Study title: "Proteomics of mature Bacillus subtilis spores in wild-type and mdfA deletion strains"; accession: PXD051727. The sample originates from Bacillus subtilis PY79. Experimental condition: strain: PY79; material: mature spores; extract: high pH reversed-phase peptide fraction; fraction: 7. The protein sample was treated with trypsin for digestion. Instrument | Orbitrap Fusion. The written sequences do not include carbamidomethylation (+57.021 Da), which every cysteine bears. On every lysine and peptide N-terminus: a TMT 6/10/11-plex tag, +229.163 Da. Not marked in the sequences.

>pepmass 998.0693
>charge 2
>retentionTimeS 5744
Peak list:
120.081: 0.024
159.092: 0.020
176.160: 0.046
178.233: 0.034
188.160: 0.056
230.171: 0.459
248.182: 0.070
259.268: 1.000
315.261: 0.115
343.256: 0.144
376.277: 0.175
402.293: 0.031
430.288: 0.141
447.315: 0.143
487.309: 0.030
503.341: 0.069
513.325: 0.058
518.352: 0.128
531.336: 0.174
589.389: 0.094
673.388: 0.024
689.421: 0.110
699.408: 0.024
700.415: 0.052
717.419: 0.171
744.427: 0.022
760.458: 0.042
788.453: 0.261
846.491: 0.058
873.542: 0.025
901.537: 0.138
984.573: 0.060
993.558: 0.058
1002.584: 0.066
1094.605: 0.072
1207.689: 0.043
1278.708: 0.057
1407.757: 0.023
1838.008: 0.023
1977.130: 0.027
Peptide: LSTWALTFEQAAAK (0.99)
Mass error: -0.1 ppm
Matched intensity: 69%
Bond coverage: 13 of 13
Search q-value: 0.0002
Source protein: Pyruvate carboxylase (pyc, Q9KWU4)
Protein positions: 400-413
Taxon: Bacillus subtilis
Precursor neutral mass: 1994.124 Da
Residues the ladder does not order: none
Labelled peaks: 230.171 (whole tag), 788.453 (b5), 376.277 (y1), 531.336 (b3), 717.419 (b4), 343.256 (b1), 447.315 (y2), 430.288 (b2), 901.537 (b6), 518.352 (y3), 315.261 (a1), 689.421 (a4), 589.389 (y4), 1094.605 (y8), 503.341 (a3), 1002.584 (b7), 984.573 (b7-H2O), 846.491 (y6), 513.325 (b3-H2O), 993.558 (y7), 1278.708 (b9), 700.415 (y5-NH3), 1207.689 (y9), 760.458 (a5), 402.293 (a2), 873.542 (a6), 120.081 (F immonium), 699.408 (b4-H2O), 159.092 (W immonium)